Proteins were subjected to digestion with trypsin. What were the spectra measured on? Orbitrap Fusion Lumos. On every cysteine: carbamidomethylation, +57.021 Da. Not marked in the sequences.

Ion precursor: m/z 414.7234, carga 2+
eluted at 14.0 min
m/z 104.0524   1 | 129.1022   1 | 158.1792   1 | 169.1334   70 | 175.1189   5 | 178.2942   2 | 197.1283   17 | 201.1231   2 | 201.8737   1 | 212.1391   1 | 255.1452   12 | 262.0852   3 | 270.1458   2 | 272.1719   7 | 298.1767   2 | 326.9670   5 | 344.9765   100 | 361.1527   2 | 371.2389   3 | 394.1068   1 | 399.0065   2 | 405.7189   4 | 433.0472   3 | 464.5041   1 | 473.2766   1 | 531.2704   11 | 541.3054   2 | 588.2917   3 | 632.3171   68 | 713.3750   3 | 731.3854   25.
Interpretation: PVTCVPR (secure)
Modifications: only the fixed ones
Monoisotopic mass: 827.4324 Da
Mass error: -0.1 ppm
Intensity explained: 64%
Bonds covered: 6 of 6
Neutral mass: 827.432 Da
What each peak is:
a2	169.1334
y1	175.1189
b2	197.1283
internal VT	201.1231
y2-NH3	255.1452
internal TC	262.0852
y2	272.1719
b3	298.1767
internal VTC	361.1527
y3	371.2389
p-H2O++	405.7189
y4	531.2704
y5	632.3171
y6-H2O	713.3750
y6	731.3854